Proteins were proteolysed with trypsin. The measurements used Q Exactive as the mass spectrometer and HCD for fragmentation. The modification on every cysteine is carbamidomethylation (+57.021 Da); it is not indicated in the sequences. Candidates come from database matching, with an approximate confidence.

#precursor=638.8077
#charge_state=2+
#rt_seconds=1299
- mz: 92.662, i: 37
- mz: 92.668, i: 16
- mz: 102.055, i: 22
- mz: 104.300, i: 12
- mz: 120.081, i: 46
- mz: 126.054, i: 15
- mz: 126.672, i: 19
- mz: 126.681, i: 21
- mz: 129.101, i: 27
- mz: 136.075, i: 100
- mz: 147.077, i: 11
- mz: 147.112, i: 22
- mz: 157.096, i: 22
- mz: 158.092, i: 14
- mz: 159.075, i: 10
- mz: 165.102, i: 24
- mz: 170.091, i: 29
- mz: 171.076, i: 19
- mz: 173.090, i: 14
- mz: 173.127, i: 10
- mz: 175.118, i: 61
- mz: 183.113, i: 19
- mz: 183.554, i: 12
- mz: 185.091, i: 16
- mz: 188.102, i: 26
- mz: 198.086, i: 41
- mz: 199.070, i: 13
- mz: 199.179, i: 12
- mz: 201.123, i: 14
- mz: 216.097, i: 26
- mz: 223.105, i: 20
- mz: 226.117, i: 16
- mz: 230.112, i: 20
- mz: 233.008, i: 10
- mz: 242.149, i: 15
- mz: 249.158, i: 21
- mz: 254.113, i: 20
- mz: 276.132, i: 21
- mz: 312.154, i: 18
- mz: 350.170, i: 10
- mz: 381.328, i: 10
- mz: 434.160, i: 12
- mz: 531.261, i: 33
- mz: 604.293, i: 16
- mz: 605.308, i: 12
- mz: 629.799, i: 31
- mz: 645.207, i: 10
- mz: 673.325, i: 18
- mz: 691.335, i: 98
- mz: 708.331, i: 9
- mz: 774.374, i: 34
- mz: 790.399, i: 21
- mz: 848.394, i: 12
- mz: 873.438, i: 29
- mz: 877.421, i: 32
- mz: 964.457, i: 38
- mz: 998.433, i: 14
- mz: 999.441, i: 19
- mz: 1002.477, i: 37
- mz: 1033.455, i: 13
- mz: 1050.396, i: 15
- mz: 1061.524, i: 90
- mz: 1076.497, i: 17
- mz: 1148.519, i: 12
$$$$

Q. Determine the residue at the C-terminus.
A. R, that is, arginine.

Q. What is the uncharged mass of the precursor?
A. 1275.601 Da [(m/z − 1.00728) × 2].

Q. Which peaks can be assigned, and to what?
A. 158.092 [y1-NH3] | 175.118 [y1] | 188.102 [a2] | 198.086 [b2-H2O] | 199.070 [b2-NH3] | 216.097 [b2] | 531.261 [y11^2] | 604.293 [y6] | 629.799 [parent-H2O^2] | 673.325 [b7] | 691.335 [y7] | 790.399 [y8] | 877.421 [y9] | 964.457 [y10] | 1061.524 [y11]

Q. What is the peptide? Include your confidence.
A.
* QSPSSVSASVGDR	confident

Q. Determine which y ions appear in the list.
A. y1, y6, y7, y8, y9, y10 and y11.